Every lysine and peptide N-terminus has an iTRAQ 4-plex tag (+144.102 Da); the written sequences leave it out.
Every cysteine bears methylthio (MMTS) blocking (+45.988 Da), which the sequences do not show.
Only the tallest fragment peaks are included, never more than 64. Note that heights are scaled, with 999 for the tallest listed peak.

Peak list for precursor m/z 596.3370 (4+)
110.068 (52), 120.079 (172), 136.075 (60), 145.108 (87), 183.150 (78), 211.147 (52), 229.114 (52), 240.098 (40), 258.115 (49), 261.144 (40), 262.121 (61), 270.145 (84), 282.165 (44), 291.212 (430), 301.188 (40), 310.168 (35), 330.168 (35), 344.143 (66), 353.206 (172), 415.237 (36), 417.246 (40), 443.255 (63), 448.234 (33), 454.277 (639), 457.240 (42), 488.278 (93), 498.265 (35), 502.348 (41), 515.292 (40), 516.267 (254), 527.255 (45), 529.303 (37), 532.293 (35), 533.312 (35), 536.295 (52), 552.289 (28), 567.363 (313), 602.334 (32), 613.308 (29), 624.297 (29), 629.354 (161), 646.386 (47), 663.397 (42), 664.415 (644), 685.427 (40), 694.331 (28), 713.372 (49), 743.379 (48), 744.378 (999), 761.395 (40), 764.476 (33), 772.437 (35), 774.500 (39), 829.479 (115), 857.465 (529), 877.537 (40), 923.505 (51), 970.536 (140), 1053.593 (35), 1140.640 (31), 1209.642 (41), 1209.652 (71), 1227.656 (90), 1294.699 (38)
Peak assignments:
y1+ +K 291.21
y2+ +Y 454.28
y3+ +L 567.36
y4+ +P 664.42
y6+ +NV 877.54
b1+ +H 282.17
b2+ +A 353.21
b3+ +Y 516.27
b4+ +L 629.35
b5+ +D 744.38
b6+ +L 857.47
b7+ +L 970.54
b8++ +T 536.30
y10-NH3+ 1294.70
b3-H2O+ 498.27
b8-H2O+ 1053.59
b9-H2O+ 1140.64
b10-H2O+ 1227.66
a3+ 488.28
imm(F) 120.08
imm(Y) 136.08
intact tag 145.11
First choice: HAYLDLLTSSLFNVPLYK
Reliability: secure
PTMs: only the fixed ones; Monoisotopic mass: 2381.3239 Da; Explained intensity: 72%; Bond coverage: 13 of 17; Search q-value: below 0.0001; Protein: NAD(P)-dependent oxidoreductase (DN052_07925, A0A2W1KPB3)

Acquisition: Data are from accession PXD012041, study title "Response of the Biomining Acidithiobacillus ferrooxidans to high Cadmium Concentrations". Species of origin: Acidithiobacillus ferrooxidans ATCC 53993. Experimental condition: strain: ATCC 53993; material: cells; itraq mix: control (114), adapted to 100 mM CdSO4 (115), 60 min shock in 75 mM CdSO4 (116). Digestion enzyme: trypsin. Data acquired on TripleTOF 5600.